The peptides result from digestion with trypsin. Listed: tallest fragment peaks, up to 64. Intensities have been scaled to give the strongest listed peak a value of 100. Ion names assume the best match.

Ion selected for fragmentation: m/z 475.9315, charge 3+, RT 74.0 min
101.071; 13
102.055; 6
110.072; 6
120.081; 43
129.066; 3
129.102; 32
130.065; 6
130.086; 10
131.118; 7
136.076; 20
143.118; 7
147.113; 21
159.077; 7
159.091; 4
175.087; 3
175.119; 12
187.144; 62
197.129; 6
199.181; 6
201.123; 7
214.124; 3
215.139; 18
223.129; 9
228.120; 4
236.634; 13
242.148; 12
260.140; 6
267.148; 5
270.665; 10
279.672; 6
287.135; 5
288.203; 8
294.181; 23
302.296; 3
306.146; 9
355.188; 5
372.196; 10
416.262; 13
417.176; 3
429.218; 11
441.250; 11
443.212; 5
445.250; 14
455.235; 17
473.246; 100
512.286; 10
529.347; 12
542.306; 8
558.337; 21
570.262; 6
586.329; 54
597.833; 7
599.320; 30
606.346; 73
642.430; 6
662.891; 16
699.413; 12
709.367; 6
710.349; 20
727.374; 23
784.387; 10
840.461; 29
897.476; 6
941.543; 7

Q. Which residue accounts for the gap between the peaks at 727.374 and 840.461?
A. The match is leucine or isoleucine (L/I): gap 113.087, residue mass 113.084.

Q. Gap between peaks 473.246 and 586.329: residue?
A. With a residue mass of 113.084, leucine or isoleucine (L/I) matches the gap of 113.083.

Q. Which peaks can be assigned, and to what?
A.
mz,ion
147.113,y1
294.181,y2
441.250,y3
512.286,y4
599.320,y5
727.374,y6
840.461,y7
372.196,b3
473.246,b4
586.329,b5
699.413,b6
129.102,y1-H2O
130.086,y1-NH3
709.367,y6-H2O
710.349,y6-NH3
355.188,y6-H2O^2
455.235,b4-H2O
228.120,b4-H2O^2
897.476,b8-NH3
445.250,a4
558.337,a5
159.077,internal SA
187.144,internal TI-CO
197.129,internal TI-H2O
215.139,internal TI
242.148,internal LQ
287.135,internal QSA
306.146,internal SAF
101.071,imm Q
120.081,imm F

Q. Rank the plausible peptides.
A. RTNTILQSAFFK 0.99

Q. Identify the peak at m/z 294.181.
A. The peak at m/z 294.181 is y2: the last 2 residues (FK), charge 1+.

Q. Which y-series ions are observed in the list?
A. y1, y2, y3, y4, y5, y6 and y7.

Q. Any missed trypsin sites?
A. Number missed: 1, directly after R1.

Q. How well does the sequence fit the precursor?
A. We calculate m/z 475.9331, so the error is -3.5 ppm.